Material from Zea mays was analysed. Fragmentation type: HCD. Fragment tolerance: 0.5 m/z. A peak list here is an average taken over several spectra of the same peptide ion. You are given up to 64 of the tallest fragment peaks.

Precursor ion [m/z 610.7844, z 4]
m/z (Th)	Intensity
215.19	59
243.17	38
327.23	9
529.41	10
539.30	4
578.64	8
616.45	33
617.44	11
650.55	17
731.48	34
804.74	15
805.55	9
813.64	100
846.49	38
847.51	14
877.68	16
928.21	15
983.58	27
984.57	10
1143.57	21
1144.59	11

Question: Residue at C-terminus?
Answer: Arginine, written R.

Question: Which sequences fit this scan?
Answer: IETNGATKPDNGVC[Carbamidomethyl]HDDSSAPVR (confidence 0.99)

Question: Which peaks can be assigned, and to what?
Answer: 215.19: a2, 243.17: b2, 327.23: b3-NH3, 529.41: y5, 616.45: y6, 617.44: y6 13C, 650.55: y12++, 731.48: y7, 804.74: y15-H2O++ or y15-NH3++, 813.64: y15++, 846.49: y8, 847.51: y8 13C, 877.68: y16++, 928.21: y17++, 983.58: y9, 984.57: y9 13C, 1143.57: y10, 1144.59: y10 13C

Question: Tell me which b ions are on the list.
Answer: b2.

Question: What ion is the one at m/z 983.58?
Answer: Ion: y9. m/z: 983.58. Corresponds to the last 9 residues (HDDSSAPVR), charge 1+.

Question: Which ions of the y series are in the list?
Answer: y5, y6, y7, y8, y9, y10, y12, y15, y16 and y17.